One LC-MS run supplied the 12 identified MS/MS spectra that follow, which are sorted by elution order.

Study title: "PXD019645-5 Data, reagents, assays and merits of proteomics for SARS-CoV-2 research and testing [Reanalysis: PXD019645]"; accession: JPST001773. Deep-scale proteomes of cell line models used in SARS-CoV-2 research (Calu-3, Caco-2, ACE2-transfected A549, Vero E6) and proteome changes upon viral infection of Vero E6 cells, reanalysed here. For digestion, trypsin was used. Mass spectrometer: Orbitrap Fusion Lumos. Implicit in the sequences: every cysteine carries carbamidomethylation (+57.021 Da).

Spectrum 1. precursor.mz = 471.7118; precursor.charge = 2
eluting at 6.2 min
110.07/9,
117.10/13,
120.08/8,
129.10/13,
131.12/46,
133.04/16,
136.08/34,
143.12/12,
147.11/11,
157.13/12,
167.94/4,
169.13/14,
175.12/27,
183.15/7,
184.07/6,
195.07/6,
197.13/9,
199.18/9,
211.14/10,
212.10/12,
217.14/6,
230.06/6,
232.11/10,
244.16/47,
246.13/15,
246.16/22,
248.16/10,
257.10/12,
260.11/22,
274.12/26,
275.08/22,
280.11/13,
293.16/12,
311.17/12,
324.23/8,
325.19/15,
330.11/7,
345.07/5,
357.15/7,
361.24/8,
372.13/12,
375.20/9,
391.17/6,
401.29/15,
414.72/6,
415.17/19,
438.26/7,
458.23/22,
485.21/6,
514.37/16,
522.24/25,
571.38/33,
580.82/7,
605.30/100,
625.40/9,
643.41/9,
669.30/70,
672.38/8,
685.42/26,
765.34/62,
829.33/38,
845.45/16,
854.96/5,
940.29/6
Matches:
1) LCFM(ox)EAR: 0.99
Molecular formula: C39H63N11O12S2 | Precursor neutral mass: 941.409 Da
Fragment assignments:
120.08: imm(F)
133.04: imm(C(cam))
175.12: y1
246.13: a2
246.16: y2
274.12: b2
375.20: y3
415.17: y6^2
458.23: y4-CH4SO
522.24: y4
605.30: y5-CH4SO
669.30: y5
765.34: y6-CH4SO
829.33: y6

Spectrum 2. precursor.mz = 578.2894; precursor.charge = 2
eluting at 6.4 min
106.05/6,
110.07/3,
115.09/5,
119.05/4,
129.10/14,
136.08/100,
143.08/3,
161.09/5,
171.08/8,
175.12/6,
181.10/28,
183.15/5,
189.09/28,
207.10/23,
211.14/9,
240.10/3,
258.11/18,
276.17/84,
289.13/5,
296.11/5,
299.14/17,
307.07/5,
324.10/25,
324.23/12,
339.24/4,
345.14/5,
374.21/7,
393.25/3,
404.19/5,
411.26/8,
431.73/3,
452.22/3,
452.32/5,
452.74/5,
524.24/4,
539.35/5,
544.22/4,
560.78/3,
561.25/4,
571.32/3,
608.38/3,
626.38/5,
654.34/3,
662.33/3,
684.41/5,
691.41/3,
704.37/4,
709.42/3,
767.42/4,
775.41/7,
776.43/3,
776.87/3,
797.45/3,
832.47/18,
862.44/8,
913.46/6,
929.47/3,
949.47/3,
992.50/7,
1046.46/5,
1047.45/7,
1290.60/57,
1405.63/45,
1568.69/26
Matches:
1) YCKPLLSSTS: 0.99
Molecular formula: C50H82N12O17S | Precursor neutral mass: 1154.564 Da
Fragment assignments:
106.05: y1
136.08: imm(Y)
189.09: y2-H2O
207.10: y2
296.11: a2
324.10: b2
324.23: internal PLL
339.24: internal KPL
411.26: internal PLLS
431.73: b7^2
452.32: internal KPLL
662.33: b5
775.41: b6
832.47: y8
862.44: b7
949.47: b8
992.50: y9

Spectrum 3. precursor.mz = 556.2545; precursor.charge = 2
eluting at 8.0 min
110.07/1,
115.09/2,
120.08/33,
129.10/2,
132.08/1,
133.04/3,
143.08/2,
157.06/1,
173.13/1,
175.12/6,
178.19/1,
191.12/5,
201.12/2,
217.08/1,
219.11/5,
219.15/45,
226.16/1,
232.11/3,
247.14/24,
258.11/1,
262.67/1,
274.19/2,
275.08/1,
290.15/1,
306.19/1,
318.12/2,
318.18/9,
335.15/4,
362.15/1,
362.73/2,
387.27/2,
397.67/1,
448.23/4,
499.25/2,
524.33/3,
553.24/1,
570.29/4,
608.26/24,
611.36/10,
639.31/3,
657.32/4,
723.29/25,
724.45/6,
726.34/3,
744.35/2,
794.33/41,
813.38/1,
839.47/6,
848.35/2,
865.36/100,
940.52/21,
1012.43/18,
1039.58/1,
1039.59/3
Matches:
1) VFAADCLCR: 0.99
Molecular formula: C46H74N14O14S2 | Precursor neutral mass: 1110.494 Da
Fragment assignments:
115.09: internal AA-CO
120.08: imm(F)
133.04: imm(C(cam))
143.08: internal AA
175.12: y1
191.12: internal FA-CO
219.11: internal FA
219.15: a2
247.14: b2
258.11: internal AAD
290.15: internal FAA
318.12: y2-NH3
318.18: b3
335.15: y2
362.15: y5^2
397.67: y6^2
448.23: y3
608.26: y4
723.29: y5
794.33: y6
865.36: y7
1012.43: y8

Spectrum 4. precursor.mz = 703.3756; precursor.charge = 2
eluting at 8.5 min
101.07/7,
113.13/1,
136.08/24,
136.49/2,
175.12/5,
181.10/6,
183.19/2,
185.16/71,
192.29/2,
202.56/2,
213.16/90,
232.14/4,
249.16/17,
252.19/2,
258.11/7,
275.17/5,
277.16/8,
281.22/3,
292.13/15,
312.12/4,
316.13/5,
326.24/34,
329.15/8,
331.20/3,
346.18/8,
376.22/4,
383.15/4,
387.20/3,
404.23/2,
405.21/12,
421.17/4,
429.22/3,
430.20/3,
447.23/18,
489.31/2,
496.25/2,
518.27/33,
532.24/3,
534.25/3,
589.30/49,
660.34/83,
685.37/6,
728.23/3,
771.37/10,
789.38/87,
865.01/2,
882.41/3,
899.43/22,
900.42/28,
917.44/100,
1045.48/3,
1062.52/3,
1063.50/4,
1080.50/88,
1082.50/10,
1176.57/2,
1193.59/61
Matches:
1) LVLYQEAAATNGR: 0.99
Molecular formula: C61H100N18O20 | Precursor neutral mass: 1404.737 Da
Fragment assignments:
101.07: imm(Q)
136.08: imm(Y)
175.12: y1
185.16: a2
213.16: b2
232.14: y2
249.16: internal LY-CO
258.11: internal QE
277.16: internal LY
292.13: internal YQ
326.24: b3
329.15: y3-NH3
346.18: y3
376.22: internal VLY
405.21: internal LYQ
421.17: internal YQE
429.22: y4-H2O
430.20: y4-NH3
447.23: y4
489.31: b4
518.27: y5
532.24: y10-NH3^2
534.25: internal LYQE
589.30: y6
660.34: y7
771.37: y8-H2O
789.38: y8
899.43: y9-H2O
900.42: y9-NH3
917.44: y9
1080.50: y10
1176.57: y11-NH3
1193.59: y11

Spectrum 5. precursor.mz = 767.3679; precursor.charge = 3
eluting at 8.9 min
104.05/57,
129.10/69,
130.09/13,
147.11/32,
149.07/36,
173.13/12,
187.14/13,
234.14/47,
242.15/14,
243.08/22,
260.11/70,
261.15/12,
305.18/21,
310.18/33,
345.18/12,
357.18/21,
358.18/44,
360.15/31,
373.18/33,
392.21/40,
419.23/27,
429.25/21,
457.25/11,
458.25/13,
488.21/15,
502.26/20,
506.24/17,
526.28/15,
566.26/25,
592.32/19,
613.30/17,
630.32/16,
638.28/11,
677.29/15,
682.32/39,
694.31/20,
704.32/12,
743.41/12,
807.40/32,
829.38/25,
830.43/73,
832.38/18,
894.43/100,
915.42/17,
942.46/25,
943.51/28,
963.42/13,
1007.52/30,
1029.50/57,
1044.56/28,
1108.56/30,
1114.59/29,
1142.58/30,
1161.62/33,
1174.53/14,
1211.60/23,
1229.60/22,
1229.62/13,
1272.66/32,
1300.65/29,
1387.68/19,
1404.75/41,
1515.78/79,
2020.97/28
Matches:
1) MQTDKPFDQTTISLQM(ox)GTNK: 0.99
Molecular formula: C96H158N26O35S2 | Precursor neutral mass: 2299.082 Da
Fragment assignments:
104.05: imm(M)
129.10: y1-H2O
130.09: y1-NH3
147.11: y1
243.08: b2-NH3
260.11: b2
261.15: y2
345.18: y3-NH3
360.15: internal PFD
419.23: y4
502.26: y5-CH4SO
566.26: y5
630.32: y6-CH4SO
638.28: b11-H2O^2
677.29: y6-NH3
694.31: y6
743.41: y7-CH4SO
807.40: y7
830.43: y8-CH4SO
894.43: y8
963.42: b8
1007.52: y9
1044.56: y10-CH4SO
1108.56: y10
1174.53: b10-H2O

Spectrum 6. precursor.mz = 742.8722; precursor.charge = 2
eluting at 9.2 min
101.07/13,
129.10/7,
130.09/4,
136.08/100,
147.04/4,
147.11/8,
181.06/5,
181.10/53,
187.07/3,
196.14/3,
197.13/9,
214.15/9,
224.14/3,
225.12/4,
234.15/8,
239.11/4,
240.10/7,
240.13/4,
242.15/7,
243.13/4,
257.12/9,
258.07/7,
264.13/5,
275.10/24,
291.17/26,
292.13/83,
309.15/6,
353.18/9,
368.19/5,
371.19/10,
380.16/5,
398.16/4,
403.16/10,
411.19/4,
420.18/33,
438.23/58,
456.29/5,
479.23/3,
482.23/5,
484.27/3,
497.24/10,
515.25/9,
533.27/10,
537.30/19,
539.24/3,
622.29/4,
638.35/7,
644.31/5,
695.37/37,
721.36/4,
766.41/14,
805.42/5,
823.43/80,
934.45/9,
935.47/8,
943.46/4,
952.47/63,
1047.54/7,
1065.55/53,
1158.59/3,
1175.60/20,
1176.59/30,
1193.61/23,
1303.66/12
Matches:
1) YQQLEGAGTVFGSK: 0.99
Molecular formula: C66H101N17O22 | Precursor neutral mass: 1483.730 Da
Fragment assignments:
101.07: imm(Q)
129.10: y1-H2O
130.09: y1-NH3
136.08: imm(Y)
147.11: y1
187.07: internal EG
214.15: internal QL-CO
225.12: internal LE-H2O
234.15: y2
242.15: internal QL
243.13: internal LE
257.12: internal QQ
264.13: a2
275.10: b2-NH3
291.17: y3
292.13: b2
353.18: internal QLE-H2O
371.19: internal QLE
403.16: b3-NH3
420.18: b3
438.23: y4
533.27: b4
537.30: y5
638.35: y6
644.31: b5-H2O
695.37: y7
766.41: y8
805.42: y9-H2O
823.43: y9
934.45: y10-H2O
952.47: y10
1047.54: y11-H2O
1065.55: y11
1175.60: y12-H2O
1193.61: y12
1303.66: y13-H2O

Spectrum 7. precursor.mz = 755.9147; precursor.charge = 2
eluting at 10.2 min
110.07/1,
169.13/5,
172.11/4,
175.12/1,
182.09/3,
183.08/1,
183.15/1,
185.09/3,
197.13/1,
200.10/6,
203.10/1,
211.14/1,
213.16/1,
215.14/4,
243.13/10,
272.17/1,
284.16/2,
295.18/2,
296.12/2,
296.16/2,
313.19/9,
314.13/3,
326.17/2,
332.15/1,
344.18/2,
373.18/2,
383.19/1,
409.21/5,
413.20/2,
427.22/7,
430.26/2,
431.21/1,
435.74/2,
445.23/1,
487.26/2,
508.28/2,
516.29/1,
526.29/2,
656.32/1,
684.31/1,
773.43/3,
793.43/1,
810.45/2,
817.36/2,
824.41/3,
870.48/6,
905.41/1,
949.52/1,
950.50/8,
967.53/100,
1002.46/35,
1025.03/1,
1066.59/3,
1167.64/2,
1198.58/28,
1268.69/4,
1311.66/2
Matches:
1) IETTVPPSGLNLNR: 0.99
Molecular formula: C65H111N19O22 | Precursor neutral mass: 1509.815 Da
Fragment assignments:
169.13: internal VP-CO
175.12: y1
185.09: internal PS
197.13: internal VP
203.10: internal TT
215.14: a2
243.13: b2
326.17: b3-H2O
344.18: b3
427.22: b4-H2O
431.21: internal ETTV
435.74: y8^2
445.23: b4
516.29: y4
526.29: b5-H2O
773.43: y7
870.48: y8
949.52: y9-H2O
950.50: y9-NH3
967.53: y9
1066.59: y10
1167.64: y11
1268.69: y12

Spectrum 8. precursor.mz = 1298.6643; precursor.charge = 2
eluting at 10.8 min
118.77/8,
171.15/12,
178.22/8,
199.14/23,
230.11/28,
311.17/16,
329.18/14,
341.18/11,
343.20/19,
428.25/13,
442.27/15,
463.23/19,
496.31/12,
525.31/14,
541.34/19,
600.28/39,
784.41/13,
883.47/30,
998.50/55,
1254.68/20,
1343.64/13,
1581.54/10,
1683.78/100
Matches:
1) VVTQLTGTLPSGVTEDDVAIHSNSR: 0.90
Molecular formula: C109H182N32O41 | Precursor neutral mass: 2595.314 Da
Fragment assignments:
171.15: a2
199.14: b2
230.11: internal TQ
311.17: internal VTQ-H2O
329.18: internal VTQ
341.18: internal PSGV
343.20: internal TQL
428.25: b4
463.23: y4
541.34: b5
600.28: y5
784.41: y7
883.47: y8
998.50: y9
1343.64: y12
1683.78: y16

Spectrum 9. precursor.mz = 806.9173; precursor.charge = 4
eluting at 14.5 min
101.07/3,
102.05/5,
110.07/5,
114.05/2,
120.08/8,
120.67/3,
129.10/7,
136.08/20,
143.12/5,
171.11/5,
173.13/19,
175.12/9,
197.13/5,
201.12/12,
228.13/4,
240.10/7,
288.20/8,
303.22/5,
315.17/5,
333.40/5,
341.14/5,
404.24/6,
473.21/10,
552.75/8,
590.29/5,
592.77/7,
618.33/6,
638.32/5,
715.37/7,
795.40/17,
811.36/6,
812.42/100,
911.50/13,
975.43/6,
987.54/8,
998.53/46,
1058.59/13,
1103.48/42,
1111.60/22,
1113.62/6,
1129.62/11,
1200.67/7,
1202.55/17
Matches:
1) SLNQHSGSYEVIVAEGESLLLSVPPGEEKR: 0.90
Molecular formula: C140H226N38O49 | Precursor neutral mass: 3223.640 Da
Fragment assignments:
101.07: imm(Q)
102.05: imm(E)
110.07: imm(H)
136.08: imm(Y)
143.12: internal VA-CO
171.11: internal VA
173.13: a2
175.12: y1
197.13: internal VP
201.12: b2
228.13: internal LN
303.22: y2
315.17: b3
592.77: b11-H2O^2
618.33: y5
715.37: y6
795.40: y7-NH3
811.36: b8
812.42: y7
911.50: y8
998.53: y9
1103.48: b10
1111.60: y10
1202.55: b11

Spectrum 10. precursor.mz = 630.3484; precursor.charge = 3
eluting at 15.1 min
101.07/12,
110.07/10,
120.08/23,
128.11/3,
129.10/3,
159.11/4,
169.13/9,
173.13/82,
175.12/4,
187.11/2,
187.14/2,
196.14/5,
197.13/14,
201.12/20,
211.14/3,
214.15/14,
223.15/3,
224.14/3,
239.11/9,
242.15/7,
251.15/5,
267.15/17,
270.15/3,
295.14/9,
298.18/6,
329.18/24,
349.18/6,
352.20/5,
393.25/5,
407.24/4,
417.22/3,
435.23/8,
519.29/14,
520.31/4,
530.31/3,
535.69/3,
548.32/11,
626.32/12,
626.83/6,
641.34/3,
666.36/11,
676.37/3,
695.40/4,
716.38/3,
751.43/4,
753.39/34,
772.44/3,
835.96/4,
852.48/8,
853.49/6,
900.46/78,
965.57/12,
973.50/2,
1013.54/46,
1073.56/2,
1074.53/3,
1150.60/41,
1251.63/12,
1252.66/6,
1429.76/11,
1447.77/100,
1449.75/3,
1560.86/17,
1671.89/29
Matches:
1) SIQLPVTHLFSFGLSSR: 0.99
Molecular formula: C87H137N23O24 | Precursor neutral mass: 1888.023 Da
Fragment assignments:
101.07: imm(Q)
110.07: imm(H)
120.08: imm(F)
169.13: internal PV-CO
173.13: a2
175.12: y1
197.13: internal PV
201.12: b2
211.14: internal LP
214.15: internal IQ-CO
223.15: internal HL-CO
239.11: internal TH
242.15: internal IQ
251.15: internal HL
298.18: internal PVT
329.18: b3
349.18: y3
352.20: internal THL
435.23: internal PVTH
519.29: y5
548.32: internal PVTHL
626.32: y11^2
666.36: y6
753.39: y7
900.46: y8
1013.54: y9
1150.60: y10
1429.76: y13-H2O
1447.77: y13
1560.86: y14
1671.89: y15-NH3

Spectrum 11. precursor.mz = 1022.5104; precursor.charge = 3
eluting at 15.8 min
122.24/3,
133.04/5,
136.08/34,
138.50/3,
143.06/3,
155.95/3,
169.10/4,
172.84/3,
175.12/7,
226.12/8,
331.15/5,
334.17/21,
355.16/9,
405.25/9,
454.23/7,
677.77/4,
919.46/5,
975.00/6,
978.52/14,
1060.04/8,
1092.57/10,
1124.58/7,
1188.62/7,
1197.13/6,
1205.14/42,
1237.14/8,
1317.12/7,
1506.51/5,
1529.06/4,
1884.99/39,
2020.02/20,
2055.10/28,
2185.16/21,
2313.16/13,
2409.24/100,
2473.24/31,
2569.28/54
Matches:
1) LGYVCPQEVAPM(ox)LQQFIRPWCTSLR: 0.90
Molecular formula: C137H213N37O37S3 | Precursor neutral mass: 3064.509 Da
Fragment assignments:
133.04: imm(C(cam))
136.08: imm(Y)
175.12: y1
334.17: b3
355.16: internal PQE
454.23: internal PQEV
919.46: y7
975.00: y15^2
1060.04: y17^2
1092.57: y18-CH4SO^2
1124.58: y18^2
1188.62: y9
1237.14: y20^2
1317.12: y21^2
1884.99: y15-CH4SO
2020.02: y16
2055.10: y17-CH4SO
2409.24: y20-CH4SO
2473.24: y20
2569.28: y21-CH4SO

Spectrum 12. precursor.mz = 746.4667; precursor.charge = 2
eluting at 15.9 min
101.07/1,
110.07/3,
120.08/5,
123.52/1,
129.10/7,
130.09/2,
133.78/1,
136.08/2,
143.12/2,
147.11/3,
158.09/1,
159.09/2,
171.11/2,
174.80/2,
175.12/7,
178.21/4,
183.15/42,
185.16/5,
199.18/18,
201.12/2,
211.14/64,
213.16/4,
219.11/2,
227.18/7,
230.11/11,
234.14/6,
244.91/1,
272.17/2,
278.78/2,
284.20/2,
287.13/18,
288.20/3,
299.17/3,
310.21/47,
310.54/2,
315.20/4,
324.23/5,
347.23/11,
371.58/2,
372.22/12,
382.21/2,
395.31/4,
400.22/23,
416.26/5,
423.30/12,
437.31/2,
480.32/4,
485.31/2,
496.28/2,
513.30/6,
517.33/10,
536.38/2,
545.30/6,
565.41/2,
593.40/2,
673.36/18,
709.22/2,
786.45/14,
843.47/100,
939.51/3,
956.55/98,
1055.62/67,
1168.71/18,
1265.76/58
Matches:
1) LIPLVLGLQEQLR: 0.99
Molecular formula: C69H122N18O18 | Precursor neutral mass: 1490.919 Da
Fragment assignments:
101.07: imm(Q)
143.12: internal LG-CO
158.09: y1-NH3
171.11: internal LG
175.12: y1
183.15: internal IP-CO
185.16: internal LV-CO
199.18: a2
211.14: internal IP
213.16: internal LV
227.18: b2
284.20: internal LGL
288.20: y2
299.17: internal GLQ
310.21: internal PLV
324.23: b3
416.26: y3
423.30: internal IPLV
437.31: b4
480.32: internal PLVLG
536.38: b5
545.30: y4
593.40: internal PLVLGL
673.36: y5
786.45: y6
843.47: y7
956.55: y8
1055.62: y9
1168.71: y10
1265.76: y11